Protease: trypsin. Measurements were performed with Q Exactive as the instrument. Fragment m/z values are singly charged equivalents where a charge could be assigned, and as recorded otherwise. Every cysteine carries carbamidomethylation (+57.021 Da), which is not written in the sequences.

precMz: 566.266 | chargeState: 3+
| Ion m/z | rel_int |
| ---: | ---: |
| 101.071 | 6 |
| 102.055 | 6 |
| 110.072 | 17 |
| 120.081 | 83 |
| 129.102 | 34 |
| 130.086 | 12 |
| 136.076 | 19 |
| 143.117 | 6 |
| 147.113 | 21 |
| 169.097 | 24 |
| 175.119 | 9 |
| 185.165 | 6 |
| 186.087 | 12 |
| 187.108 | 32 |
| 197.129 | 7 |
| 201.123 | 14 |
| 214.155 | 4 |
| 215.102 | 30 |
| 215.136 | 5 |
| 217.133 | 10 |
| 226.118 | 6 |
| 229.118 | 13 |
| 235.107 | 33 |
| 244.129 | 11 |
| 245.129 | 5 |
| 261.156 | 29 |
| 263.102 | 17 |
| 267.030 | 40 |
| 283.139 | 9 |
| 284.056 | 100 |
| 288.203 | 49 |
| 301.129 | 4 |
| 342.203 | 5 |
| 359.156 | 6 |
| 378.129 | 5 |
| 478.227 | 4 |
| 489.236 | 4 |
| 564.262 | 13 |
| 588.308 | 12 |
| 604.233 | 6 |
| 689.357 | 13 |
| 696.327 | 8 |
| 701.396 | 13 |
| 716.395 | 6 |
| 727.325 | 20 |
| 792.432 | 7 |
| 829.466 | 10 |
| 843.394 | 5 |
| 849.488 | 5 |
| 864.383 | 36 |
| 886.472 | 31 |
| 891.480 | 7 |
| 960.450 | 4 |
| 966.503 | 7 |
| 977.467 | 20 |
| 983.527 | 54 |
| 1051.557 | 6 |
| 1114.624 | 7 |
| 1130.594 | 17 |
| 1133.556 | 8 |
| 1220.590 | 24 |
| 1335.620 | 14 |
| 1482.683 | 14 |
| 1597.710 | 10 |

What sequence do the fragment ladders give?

The precursor's neutral mass is 1695.776 Da, given m/z 566.266 and charge 3+.

y series read C-terminus first; origin at water plus a proton (19.018):
y1 147.113: +128.095 = K
y2 261.156: +114.043 = N
y? 564.262: +303.106 = an open gap
y? 727.325: +163.063 = Y
y? 864.383: +137.058 = H
y? 977.467: +113.084 = L/I
y? 1133.556: +156.089 = perhaps R, or G + V (order unknown)
y? 1220.590: +87.034 = S
y? 1335.620: +115.030 = D
y? 1482.683: +147.063 = F
y? 1597.710: +115.027 = D
Delta mass, final y ion to intact peptide (MH+): 99.07 = V

Putting the steps together: VDFDS(156.089 Da)LHY(303.106 Da)NK. This is not a full sequence. Leu and Ile weigh the same, so both are written L.

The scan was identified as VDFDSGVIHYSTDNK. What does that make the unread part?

- GV: calculated 156.090, observed 156.089
- STD: calculated 303.107, observed 303.106
The whole peptide comes to 1695.774 Da, against 1695.776 measured.

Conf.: 0.99
Explained peaks: 147.11 -> y1 +K; 261.16 -> y2 +N; 564.26 -> y5 +STD; 727.33 -> y6 +Y; 864.38 -> y7 +H; 977.47 -> y8 +I; 489.24 -> y8++; 1133.56 -> y10 +GV; 1220.59 -> y11 +S; 1335.62 -> y12 +D; 1482.68 -> y13 +F; 1597.71 -> y14 +D; 215.10 -> b2 +VD; 129.10 -> y1-H2O; 130.09 -> y1-NH3; 244.13 -> y2-NH3; 359.16 -> y3-NH3; 960.45 -> y8-NH3; 187.11 -> a2; 378.13 -> internal DFD; 110.07 -> H immonium; 120.08 -> F immonium; 136.08 -> Y immonium